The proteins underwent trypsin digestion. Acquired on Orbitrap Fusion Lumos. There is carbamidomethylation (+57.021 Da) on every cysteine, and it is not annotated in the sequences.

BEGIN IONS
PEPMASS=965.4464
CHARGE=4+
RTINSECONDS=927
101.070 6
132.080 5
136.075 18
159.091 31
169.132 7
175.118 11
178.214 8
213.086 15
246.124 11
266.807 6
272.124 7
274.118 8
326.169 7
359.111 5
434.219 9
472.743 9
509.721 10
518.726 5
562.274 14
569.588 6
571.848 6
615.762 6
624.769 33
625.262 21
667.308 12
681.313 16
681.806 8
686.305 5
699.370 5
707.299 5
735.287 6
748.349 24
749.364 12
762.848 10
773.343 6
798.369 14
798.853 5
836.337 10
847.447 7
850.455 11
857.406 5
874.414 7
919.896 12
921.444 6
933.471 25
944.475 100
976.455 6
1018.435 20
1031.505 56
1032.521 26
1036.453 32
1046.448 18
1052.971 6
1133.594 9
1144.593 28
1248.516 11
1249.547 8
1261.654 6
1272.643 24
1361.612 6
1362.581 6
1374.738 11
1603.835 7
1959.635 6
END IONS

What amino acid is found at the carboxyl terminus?
Arginine, R.

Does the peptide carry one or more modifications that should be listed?
No, nothing to report.

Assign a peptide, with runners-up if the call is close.
- VDDHMHTSLPDIYAAGDICTTSWQLSPVWQQMR, secure, 99%

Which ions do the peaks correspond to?
175.118 y1, 434.219 y3, 562.274 y4, 748.349 y5, 944.475 y7, 472.743 y7++, 1031.505 y8, 1144.593 y9, 1272.643 y10, 735.287 b6, 836.337 b7, 1036.453 b9, 518.726 b9++, 1248.516 b11, 624.769 b11++, 1361.612 b12, 681.313 b12++, 762.848 b13++, 798.369 b14++, 919.896 b17++, 976.455 b18++, 1018.435 b9-H2O, 509.721 b9-H2O++, 615.762 b11-H2O++, 213.086 PD internal, 246.124 SW-CO internal, 274.118 SW internal, 326.169 LPD internal, 101.070 imm(Q), 136.075 imm(Y), 159.091 imm(W)

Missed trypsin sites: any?
No site was missed.

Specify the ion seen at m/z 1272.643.
m/z 1272.643 is assigned as y10, that is, the last 10 residues (QLSPVWQQMR), charge 1+.